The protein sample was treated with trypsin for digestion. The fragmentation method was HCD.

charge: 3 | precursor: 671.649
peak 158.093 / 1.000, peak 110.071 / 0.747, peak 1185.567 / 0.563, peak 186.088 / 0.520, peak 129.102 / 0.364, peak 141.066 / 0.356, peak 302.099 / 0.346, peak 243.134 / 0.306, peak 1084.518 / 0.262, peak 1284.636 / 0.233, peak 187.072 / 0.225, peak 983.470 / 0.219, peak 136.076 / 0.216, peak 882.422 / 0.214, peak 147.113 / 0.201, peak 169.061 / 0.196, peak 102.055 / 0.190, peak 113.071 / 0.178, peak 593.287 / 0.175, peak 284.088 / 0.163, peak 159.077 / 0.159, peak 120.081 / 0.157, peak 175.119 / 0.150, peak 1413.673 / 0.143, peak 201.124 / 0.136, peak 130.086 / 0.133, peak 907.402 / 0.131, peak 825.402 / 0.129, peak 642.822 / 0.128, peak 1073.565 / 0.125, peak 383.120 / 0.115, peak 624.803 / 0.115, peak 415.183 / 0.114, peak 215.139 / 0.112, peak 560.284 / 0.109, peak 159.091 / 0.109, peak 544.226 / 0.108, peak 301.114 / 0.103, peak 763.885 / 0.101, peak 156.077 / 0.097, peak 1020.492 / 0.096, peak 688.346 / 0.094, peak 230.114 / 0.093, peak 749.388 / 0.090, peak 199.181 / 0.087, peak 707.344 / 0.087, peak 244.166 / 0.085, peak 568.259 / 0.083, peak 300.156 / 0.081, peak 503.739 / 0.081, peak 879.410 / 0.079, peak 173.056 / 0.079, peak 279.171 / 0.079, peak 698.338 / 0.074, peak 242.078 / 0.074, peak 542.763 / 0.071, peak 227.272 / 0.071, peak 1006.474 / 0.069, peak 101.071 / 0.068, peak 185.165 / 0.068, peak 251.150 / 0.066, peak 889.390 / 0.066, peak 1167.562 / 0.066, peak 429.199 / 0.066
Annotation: y2 +IF at 279.171, y5 +GSH at 560.284, y6 +Q at 688.346, y7 +H at 825.402, y8 +G at 882.422, y9 +T at 983.470, y10 +T at 1084.518, y10 2+ at 542.763, y11 +T at 1185.567, y11 2+ at 593.287, y12 +V at 1284.636, y12 2+ at 642.822, y13 +E at 1413.673, y13 2+ at 707.344, y14 2+ +L at 763.885, b2 +NA at 186.088, b3 +D at 301.114, y11-H2O at 1167.562, y13-H2O 2+ at 698.338, b2-NH3 at 169.061, b3-NH3 at 284.088, a2 at 158.093, int. TG-H2O at 141.066, int. TG at 159.077, int. DG at 173.056, int. AD at 187.072, int. VT at 201.124, int. EL-CO at 215.139, int. EL at 243.134, int. HI at 251.150, int. GEL at 300.156, int. DGE at 302.099, int. DGEL at 415.183, int. GELE at 429.199, imm Q at 101.071, imm E at 102.055, imm H at 110.071, imm F at 120.081
Rank 1: NADGELEVTTTGHQGSHIF
Estimated confidence: near certain
Runners-up: none found
Mods: none; Chemical formula: C85H129N25O32; Monoisotopic mass: 2011.9235 Da; Share of listed intensity explained: 72%; Backbone bonds with an ion: 13 of 18; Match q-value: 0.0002; Cleavage: one end was not made by the enzyme